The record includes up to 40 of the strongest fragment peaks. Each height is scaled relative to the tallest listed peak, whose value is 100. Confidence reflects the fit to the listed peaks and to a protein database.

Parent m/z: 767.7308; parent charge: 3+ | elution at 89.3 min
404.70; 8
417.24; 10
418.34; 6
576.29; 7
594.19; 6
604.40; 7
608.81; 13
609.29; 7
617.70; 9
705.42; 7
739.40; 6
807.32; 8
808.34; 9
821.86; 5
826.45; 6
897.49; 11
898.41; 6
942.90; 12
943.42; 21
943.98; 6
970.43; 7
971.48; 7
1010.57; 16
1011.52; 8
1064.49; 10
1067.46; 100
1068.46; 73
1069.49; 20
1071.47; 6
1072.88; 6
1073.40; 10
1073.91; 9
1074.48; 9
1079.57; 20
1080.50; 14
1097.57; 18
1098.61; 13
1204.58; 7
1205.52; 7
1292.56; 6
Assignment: (tmtpro)-ISAYSALSHPYFQDLER
Estimated confidence: secure
Modified residues: a TMTpro tag on the N-terminus; Error: -2.4 ppm; Backbone bonds with an ion: 12 of 16; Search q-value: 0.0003; Neutral mass: 2300.171 Da
Matched peaks: {"417.24": "y3", "807.32": "y6", "970.43": "y7", "1067.46": "y8", "1204.58": "y9", "576.29": "b3", "739.40": "b4", "826.45": "b5", "897.49": "b6", "1010.57": "b7", "1097.57": "b8", "617.70": "b9^2+", "821.86": "b12^2+", "943.42": "b14^2+", "1064.49": "b16^2+", "808.34": "b5-H2O", "1079.57": "b8-H2O", "608.81": "b9-H2O^2+", "404.70": "y6^2+ or b5-H2O^2+", "898.41": "b6 M+1", "1011.52": "b7 M+1", "1068.46": "y8 M+1", "1080.50": "b8-H2O M+1", "1098.61": "b8 M+1"}

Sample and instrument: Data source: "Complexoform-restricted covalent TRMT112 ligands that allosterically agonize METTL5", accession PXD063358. In terms of species, the sample is from Homo sapiens. Sample conditions: strain: Ramos; material: cells; extract: streptavidin enrichment of probe-labelled proteins (protein-directed ABPP); method: TMT multiplex, MS3, Orbitrap; multiplexed conditions: DMSO or competitors FWG-1A, FWG-1B, FWG-2A, FWG-2B (50 µM, 3 h) followed by alkyne probes FWG-3A, FWG-3B, FWG-4A, FWG-4B (10 µM, 1 h); fraction: 09. Proteolytic enzyme: trypsin. Peptides were fragmented with CID. Fragment m/z values are accurate only to about 0.5.